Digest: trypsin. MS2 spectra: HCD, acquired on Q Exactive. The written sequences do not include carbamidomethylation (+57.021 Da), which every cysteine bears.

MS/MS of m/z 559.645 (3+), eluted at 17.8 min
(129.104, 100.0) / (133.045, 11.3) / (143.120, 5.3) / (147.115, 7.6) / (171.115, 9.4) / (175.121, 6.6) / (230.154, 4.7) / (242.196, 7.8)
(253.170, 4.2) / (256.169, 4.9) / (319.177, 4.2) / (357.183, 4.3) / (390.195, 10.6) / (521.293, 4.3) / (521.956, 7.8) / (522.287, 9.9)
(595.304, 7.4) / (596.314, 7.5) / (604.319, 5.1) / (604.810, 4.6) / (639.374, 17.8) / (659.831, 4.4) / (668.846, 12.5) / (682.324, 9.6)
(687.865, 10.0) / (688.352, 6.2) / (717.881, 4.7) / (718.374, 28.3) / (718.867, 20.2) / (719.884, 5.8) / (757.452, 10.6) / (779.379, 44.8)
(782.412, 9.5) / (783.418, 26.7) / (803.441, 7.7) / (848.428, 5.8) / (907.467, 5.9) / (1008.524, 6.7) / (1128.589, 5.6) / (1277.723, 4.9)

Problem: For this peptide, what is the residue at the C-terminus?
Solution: Arginine, written R.

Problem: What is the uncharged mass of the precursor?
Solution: Neutral mass: 1675.913 Da; formula: (m/z − 1.00728) × 3.

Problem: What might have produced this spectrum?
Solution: IKVEQATKPSFESGR (99%)

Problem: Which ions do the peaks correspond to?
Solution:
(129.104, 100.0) ? / (133.045, 11.3) ? / (143.120, 5.3) ? / (147.115, 7.6) ? / (171.115, 9.4) ? / (175.121, 6.6) y1 / (230.154, 4.7) ? / (242.196, 7.8) ?
(253.170, 4.2) ? / (256.169, 4.9) ? / (319.177, 4.2) y3 / (357.183, 4.3) internal VEQ / (390.195, 10.6) y7^2 / (521.293, 4.3) ? / (521.956, 7.8) ? / (522.287, 9.9) ?
(595.304, 7.4) y11-H2O^2 / (596.314, 7.5) ? / (604.319, 5.1) y11^2 / (604.810, 4.6) ? / (639.374, 17.8) ? / (659.831, 4.4) y12-H2O^2 / (668.846, 12.5) ? / (682.324, 9.6) y6
(687.865, 10.0) ? / (688.352, 6.2) ? / (717.881, 4.7) ? / (718.374, 28.3) y13^2 / (718.867, 20.2) ? / (719.884, 5.8) ? / (757.452, 10.6) ? / (779.379, 44.8) y7
(782.412, 9.5) y14^2 / (783.418, 26.7) ? / (803.441, 7.7) ? / (848.428, 5.8) ? / (907.467, 5.9) y8 / (1008.524, 6.7) y9 / (1128.589, 5.6) ? / (1277.723, 4.9) ?

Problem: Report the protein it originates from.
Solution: RNA-binding motif protein, X chromosome (RBMX, P38159), residues 79 to 93.

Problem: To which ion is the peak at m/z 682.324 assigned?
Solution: It is y6 at m/z 682.324: the last 6 residues (SFESGR), charge 1+.

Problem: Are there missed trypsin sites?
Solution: 1 skipped, after K2.

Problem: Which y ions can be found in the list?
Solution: y1, y3, y6, y7, y8, y9, y11, y13 and y14.